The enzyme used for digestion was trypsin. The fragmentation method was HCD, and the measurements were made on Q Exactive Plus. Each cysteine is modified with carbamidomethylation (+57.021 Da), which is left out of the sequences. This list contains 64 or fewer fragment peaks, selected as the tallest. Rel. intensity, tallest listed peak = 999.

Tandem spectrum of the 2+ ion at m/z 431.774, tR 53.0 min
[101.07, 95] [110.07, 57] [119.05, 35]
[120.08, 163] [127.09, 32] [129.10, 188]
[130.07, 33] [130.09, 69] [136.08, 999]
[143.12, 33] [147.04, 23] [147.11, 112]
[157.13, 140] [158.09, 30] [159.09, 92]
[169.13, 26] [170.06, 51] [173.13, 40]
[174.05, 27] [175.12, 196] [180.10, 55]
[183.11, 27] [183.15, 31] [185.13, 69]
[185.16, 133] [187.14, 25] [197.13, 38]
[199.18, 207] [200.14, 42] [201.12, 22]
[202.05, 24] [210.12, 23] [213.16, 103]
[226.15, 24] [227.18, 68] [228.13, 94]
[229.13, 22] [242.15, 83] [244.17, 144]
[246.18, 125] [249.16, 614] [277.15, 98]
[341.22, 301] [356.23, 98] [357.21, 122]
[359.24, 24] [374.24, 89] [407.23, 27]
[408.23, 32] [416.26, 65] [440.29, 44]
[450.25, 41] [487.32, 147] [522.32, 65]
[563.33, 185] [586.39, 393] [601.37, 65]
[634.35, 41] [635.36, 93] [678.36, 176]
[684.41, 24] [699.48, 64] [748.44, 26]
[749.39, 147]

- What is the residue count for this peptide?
  Residues: 7.

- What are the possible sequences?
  {"YIVIQVK": "confident, 99%"}

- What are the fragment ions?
  147.11: y1 | 246.18: y2 | 374.24: y3 | 487.32: y4 | 244.17: y4^2 | 586.39: y5 | 699.48: y6 | 277.15: b2 | 129.10: y1-H2O | 130.09: y1-NH3 | 356.23: y3-H2O | 357.21: y3-NH3 | 249.16: a2 | 185.16: internal IV-CO | 200.14: internal QV-CO | 213.16: internal IV | 228.13: internal QV | 242.15: internal IQ | 341.22: internal VIQ | 440.29: internal VIQV | 101.07: immonium Q | 136.08: immonium Y

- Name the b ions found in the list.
  b2.